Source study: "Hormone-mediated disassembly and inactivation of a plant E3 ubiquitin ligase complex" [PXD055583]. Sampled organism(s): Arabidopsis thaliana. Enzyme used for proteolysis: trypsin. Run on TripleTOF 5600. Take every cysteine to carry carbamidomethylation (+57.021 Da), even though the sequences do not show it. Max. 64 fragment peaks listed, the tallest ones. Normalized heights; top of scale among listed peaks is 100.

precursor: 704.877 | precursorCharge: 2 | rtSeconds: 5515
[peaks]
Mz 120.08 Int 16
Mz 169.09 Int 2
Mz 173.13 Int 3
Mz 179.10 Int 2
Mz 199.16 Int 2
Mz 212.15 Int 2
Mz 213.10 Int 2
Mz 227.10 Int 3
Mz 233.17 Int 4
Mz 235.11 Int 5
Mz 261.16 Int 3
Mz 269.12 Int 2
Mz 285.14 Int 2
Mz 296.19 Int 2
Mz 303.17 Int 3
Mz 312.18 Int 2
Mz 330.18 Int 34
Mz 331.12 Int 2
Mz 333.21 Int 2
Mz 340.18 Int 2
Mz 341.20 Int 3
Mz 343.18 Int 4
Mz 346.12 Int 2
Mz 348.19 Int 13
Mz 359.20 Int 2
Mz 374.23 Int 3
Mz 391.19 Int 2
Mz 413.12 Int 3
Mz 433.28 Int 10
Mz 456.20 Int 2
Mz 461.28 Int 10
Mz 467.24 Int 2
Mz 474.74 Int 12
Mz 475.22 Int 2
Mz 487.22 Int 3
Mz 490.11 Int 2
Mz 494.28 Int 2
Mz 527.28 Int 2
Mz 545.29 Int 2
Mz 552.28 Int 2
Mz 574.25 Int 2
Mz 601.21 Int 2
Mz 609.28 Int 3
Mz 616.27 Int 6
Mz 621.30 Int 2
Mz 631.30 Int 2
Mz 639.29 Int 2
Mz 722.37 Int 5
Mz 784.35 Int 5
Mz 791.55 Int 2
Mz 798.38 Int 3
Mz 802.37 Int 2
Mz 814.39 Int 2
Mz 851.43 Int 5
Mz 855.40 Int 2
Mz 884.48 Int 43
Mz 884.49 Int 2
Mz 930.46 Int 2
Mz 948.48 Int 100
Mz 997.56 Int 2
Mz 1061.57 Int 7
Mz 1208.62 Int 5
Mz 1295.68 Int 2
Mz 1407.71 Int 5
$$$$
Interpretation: LSFLPELM(+15.99)ESVK
P(correct): 0.99
Mods: oxidation on M8; Elemental formula: C64H105N13O20S; Theoretical neutral mass: 1407.7320 Da; Cleavages seen: 8 of 11; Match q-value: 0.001; Measured neutral mass: 1407.739 Da; Stretches of unproven order: M8-E9, S10-K12
Interpreted peaks: 120.08 = immonium F; 173.13 = a2; 235.11 = SF internal; 330.18 = b3-18; 333.21 = y3; 348.19 = b3; 433.28 = a4; 461.28 = b4; 474.74 = y8^2; 545.29 = y5-64; 609.28 = y5; 616.27 = PELM(+15.99)E internal; 722.37 = y6; 851.43 = y7; 884.48 = y8-64; 930.46 = y8-18; 948.48 = y8; 997.56 = y9-64; 1061.57 = y9; 1208.62 = y10; 1295.68 = y11